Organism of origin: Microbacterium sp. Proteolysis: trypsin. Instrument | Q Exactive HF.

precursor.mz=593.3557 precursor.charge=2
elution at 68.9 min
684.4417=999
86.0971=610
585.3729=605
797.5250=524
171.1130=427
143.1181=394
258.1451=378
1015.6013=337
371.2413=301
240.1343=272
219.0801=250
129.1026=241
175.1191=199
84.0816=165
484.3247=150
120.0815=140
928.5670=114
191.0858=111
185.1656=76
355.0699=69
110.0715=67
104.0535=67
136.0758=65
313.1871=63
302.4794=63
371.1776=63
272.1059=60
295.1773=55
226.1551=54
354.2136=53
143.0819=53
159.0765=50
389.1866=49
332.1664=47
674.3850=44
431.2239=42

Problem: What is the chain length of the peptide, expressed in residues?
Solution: Residue count: 11.

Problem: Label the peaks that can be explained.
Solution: 175.1191 (y1), 371.2413 (y3), 484.3247 (y4), 585.3729 (y5), 684.4417 (y6), 797.5250 (y7), 928.5670 (y8), 1015.6013 (y9), 171.1130 (b2), 258.1451 (b3), 389.1866 (b4), 354.2136 (y3-NH3), 240.1343 (b3-H2O), 371.1776 (b4-H2O), 143.1181 (a2), 159.0765 (int(AS)), 191.0858 (int(SM-CO)), 219.0801 (int(SM)), 332.1664 (int(SMI)), 86.0971 (imm. L/I), 104.0535 (imm. M)

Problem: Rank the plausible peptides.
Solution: VASMIVTLPVR (prob. 99%)

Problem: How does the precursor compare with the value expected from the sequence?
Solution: The computed m/z is 593.3548; the error is therefore +1.5 ppm.